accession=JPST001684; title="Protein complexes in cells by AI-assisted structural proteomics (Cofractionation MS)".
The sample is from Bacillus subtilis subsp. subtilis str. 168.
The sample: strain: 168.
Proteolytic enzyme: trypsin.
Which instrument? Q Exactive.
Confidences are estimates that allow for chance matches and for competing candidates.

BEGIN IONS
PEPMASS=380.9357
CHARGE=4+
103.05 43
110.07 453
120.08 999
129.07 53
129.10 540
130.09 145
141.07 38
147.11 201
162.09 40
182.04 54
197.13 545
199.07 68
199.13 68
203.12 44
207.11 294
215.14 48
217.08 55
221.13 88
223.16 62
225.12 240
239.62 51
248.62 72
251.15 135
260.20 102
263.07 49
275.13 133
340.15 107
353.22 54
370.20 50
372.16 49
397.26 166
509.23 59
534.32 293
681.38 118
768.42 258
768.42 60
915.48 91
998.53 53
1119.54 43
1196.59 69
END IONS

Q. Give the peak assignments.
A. 110.07: H immonium | 120.08: F immonium | 129.10: y1-H2O | 130.09: y1-NH3 | 147.11: y1 | 199.13: y3^2+ | 215.14: a2 | 223.16: internal HL-CO | 225.12: b2-H2O | 251.15: internal HL | 260.20: y2 | 263.07: internal DM(+15.99) | 275.13: internal HH | 340.15: b3-H2O | 372.16: internal SFH | 397.26: y3 | 509.23: internal SFHH | 534.32: y4 | 681.38: y5 | 768.42: y6 | 915.48: y7 | 998.53: y8-H2O

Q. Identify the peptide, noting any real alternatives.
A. ELDM(+15.99)TFSFHHLK (confident, 99%)

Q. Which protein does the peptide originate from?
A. Trehalose-6-phosphate hydrolase (treA, P39795), residues 273 to 284.